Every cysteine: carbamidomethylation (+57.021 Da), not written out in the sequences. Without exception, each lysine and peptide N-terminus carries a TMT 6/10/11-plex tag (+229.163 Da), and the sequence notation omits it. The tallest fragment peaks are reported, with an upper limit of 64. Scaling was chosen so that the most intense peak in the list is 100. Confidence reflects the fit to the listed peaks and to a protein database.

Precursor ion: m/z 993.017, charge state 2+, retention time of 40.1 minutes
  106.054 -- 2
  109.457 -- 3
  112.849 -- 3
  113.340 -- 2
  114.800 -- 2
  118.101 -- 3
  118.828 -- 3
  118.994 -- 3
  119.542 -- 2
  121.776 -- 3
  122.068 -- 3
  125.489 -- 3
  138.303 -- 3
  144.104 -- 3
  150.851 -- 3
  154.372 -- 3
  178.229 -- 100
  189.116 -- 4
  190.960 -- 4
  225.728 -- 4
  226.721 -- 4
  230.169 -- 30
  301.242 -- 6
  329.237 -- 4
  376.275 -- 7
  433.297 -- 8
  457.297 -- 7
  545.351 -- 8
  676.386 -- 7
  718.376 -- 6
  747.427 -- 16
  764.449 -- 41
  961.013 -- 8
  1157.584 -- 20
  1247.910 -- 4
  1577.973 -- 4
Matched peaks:
whole tag: 230.169
a1: 301.242
b1: 329.237
y1: 376.275
y2: 433.297
b2: 457.297
b4: 718.376
y5-NH3: 747.427
y5: 764.449
p-CH4SO++: 961.013
b8-CH4SO: 1157.584
First choice: VQCTM(ox)LQDPSFGK (confidence 99%)
Formula: C80[13C]8H143N19[15N]2O26S2; Monoisotopic mass: 1984.0164 Da; Matched intensity: 46%; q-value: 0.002; Source protein: Membrane cofactor protein (Cd46, Q9Z0M4)

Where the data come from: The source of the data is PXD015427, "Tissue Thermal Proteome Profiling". Species sampled: Rattus norvegicus. Digestion protease: trypsin. Instrument: Q Exactive, HCD.